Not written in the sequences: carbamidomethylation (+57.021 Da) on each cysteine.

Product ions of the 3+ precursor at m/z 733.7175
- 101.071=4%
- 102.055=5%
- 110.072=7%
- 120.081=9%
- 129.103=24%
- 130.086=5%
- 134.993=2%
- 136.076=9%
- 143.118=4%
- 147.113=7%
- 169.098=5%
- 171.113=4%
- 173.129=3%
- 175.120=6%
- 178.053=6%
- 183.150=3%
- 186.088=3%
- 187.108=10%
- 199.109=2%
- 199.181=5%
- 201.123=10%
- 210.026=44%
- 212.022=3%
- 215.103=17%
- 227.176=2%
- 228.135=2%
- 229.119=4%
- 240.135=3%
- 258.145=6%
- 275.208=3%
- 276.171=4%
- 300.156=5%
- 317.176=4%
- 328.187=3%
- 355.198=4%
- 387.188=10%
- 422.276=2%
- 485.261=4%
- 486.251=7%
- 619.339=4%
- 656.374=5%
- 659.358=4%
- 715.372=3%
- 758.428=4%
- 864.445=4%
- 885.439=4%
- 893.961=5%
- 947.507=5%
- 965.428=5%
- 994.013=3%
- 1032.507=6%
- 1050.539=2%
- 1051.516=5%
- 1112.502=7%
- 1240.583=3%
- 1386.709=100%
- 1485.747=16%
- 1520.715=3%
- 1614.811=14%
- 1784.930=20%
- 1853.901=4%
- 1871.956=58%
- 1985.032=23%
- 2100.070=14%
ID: VDISGLEVPEKFNDAYFKK
Match confidence: very strong
Molecular formula: C102H155N23O31 | Calculated monoisotopic mass: 2198.1259 Da | Cleavages seen: 13 of 18 | From protein: Large ribosomal subunit protein eL6 (ACA1_369520, L8GY75) | Position in protein: 157-175 | Taxon: Acanthamoeba castellanii | Measured neutral mass: 2198.131 Da
Ions assigned:
1386.709	y11
1871.956	y16
129.103	y1-18
1985.032	y17
1784.930	y15
215.103	b2
2100.070	y18
1614.811	b15
201.123	int IS
387.188	int SGLE
187.108	a2
120.081	imm F
136.076	imm Y
147.113	y1
1032.507	y8
258.145	int EK
102.055	imm E
300.156	int GLE
130.086	y1-17
656.374	y5
276.171	int KF
171.113	int GL
229.119	int DI
864.445	y14^2
143.118	int GL-28
885.439	y7
355.198	int PEK
275.208	y2
240.135	int EK-18
328.187	b3
173.129	int IS-28
422.276	y3
1050.539	y18^2

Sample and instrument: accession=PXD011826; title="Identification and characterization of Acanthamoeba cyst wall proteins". Material from Acanthamoeba castellanii str. Neff was analysed. Proteomic identification of cyst wall proteins of Acanthamoeba castellanii from purified mature cyst walls. Biological replicates were digested in solution or in gel with trypsin or chymotrypsin and analysed by LC-MS/MS to identify lectin families. Sample details: strain: Neff; material: purified mature cyst walls. Digestion: trypsin.